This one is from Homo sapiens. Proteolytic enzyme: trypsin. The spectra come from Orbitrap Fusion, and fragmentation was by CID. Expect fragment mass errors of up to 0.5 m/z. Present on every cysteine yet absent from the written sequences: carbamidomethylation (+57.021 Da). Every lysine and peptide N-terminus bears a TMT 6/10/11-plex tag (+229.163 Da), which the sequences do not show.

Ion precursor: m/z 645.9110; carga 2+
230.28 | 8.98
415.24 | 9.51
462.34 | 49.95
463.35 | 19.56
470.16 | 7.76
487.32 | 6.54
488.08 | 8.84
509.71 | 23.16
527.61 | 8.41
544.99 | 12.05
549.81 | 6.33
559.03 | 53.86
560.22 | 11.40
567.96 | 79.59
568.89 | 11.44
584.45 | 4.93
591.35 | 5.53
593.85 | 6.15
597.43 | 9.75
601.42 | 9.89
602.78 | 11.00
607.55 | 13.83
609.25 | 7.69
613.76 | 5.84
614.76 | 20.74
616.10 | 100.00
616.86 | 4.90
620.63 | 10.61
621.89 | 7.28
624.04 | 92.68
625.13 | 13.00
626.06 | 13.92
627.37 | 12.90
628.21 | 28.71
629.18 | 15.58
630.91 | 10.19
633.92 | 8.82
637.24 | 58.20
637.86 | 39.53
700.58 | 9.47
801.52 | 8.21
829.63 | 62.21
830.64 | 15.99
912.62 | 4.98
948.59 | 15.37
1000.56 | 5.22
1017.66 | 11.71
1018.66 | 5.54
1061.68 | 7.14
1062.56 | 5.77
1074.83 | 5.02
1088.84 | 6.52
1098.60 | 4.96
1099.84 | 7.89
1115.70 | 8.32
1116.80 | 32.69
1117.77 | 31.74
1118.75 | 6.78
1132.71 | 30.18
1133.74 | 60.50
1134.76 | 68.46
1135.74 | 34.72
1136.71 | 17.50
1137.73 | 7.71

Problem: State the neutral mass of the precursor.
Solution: Multiplying (m/z − 1.00728) by 2 gives a neutral mass of 1289.807 Da.

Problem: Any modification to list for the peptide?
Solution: None.

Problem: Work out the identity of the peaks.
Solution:
- y4, 462.34
- y5, 591.35
- y6, 948.59
- b2, 700.58
- b3, 829.63
- b5, 1017.66
- b6, 1116.80
- b6 2+, 559.03
- b5-NH3, 1000.56
- b6-H2O, 1098.60
- b6-NH3, 1099.84
- a3, 801.52
- a6, 1088.84
- p-H2O 2+, 637.24
- p-NH3 2+, 637.86
- y4 isotope, 463.35
- b3 isotope, 830.64
- b5 isotope, 1018.66

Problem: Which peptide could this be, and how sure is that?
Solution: LKESTVR
Match probability: 90%

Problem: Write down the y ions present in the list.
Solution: y4, y5 and y6.

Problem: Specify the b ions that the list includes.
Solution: b2, b3, b5 and b6.

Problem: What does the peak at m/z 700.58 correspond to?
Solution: The peak at m/z 700.58 is the ion b2, which here means the first 2 residues (LK), charge 1+.